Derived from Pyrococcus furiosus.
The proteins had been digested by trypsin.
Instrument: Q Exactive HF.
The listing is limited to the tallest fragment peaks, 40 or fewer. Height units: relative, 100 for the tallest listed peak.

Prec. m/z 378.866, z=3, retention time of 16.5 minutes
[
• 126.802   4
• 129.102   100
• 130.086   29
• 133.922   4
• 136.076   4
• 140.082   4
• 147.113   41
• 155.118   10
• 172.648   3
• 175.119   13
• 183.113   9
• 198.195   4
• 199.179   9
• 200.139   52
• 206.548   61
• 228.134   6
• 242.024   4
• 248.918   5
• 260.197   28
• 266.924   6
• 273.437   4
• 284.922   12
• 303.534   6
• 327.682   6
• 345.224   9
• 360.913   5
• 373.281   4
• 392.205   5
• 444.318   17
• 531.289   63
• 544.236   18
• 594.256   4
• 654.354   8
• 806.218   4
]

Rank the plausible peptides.
AKDNDM(+15.99)ALIK (confidence 99%)

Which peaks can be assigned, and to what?
y1-H2O	129.102
y1-NH3	130.086
y1	147.113
b2-NH3	183.113
b2	200.139
y2	260.197
y3	373.281
y4	444.318
b5	544.236